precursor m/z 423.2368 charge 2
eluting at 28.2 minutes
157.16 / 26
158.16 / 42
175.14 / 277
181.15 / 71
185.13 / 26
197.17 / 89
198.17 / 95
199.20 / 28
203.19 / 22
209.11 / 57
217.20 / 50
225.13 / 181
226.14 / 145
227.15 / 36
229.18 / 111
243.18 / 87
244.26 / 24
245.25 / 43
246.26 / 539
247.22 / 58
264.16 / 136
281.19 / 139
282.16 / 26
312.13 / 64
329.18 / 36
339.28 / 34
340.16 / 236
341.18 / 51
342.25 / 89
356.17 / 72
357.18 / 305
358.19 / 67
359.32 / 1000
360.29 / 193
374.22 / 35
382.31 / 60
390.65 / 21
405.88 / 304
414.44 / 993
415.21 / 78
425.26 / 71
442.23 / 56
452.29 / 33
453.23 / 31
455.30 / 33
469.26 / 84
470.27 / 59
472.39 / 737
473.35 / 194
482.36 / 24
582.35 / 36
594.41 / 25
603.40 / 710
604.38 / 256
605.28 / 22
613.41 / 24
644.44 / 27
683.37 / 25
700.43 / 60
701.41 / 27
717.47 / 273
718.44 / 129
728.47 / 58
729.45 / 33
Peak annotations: 175.14 (y1); 246.26 (y2); 359.32 (y3); 472.39 (y4); 603.40 (y5); 717.47 (y6); 243.18 (b2); 374.22 (b3); 157.16 (y1-H2O); 158.16 (y1-NH3); 229.18 (y2-NH3); 342.25 (y3-NH3); 700.43 (y6-NH3); 225.13 (b2-H2O); 356.17 (b3-H2O); 357.18 (b3-NH3); 469.26 (b4-H2O); 582.35 (b5-H2O); 414.44 (precursor-H2O^2); 358.19 (b3-NH3 M+1); 360.29 (y3 M+1); 473.35 (y4 M+1); 604.38 (y5 M+1); 701.41 (y6-NH3 M+1); 718.44 (y6 M+1)
Peptide candidates:
- QNMLIAR - near certain
PTMs: none
Chemical formula: C35H64N12O10S
Calculated monoisotopic mass: 844.4589 Da
Explained intensity: 73%

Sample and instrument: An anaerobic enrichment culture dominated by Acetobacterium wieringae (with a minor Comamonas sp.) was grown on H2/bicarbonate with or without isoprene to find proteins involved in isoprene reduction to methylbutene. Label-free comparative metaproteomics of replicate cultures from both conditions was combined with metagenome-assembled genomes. Sample conditions: organism: enrichment culture (Acetobacterium wieringae and Comamonas sp.); material: cells; medium: H2/bicarbonate minimal medium; treatment: no isoprene; time: 10 days. Digestion of the proteins employed trypsin. Setup: Orbitrap Fusion Lumos, HCD. Expect fragment mass errors of up to 0.5 m/z.